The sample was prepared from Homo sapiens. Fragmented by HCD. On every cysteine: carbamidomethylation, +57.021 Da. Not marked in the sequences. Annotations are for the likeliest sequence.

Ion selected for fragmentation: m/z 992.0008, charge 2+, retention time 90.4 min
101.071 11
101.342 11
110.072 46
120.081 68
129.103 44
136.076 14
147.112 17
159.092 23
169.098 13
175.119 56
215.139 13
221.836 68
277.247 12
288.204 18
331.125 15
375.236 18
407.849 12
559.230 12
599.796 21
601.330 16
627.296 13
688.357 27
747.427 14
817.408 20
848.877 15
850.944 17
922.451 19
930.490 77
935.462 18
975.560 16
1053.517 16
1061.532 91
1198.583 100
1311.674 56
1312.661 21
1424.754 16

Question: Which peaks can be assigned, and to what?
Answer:
  175.12 y1 +R
  288.20 y2 +L
  375.24 y3 +S
  601.33 y5 +PE
  688.36 y6 +S
  817.41 y7 +E
  930.49 y8 +L
  1061.53 y9 +M
  1198.58 y10 +H
  599.80 y10 2+
  1311.67 y11 +L
  1424.75 y12 +L
  935.46 y16 2+
  559.23 b5
  922.45 b8 +LLH
  1053.52 b9 +M
  331.13 internal NSE
  110.07 imm H

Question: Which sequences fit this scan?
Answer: {"IDNSELLHMLESPESLR": "99%"}

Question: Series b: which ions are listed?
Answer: b5, b8 and b9.

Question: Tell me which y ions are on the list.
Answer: y1, y2, y3, y5, y6, y7, y8, y9, y10, y11, y12 and y16.

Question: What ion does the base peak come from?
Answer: mz=1198.583; ion=y10; description=the last 10 residues (HMLESPESLR), charge 1+

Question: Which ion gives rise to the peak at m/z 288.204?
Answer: m/z 288.204 is identified as y2, representing the last 2 residues (LR), charge 1+.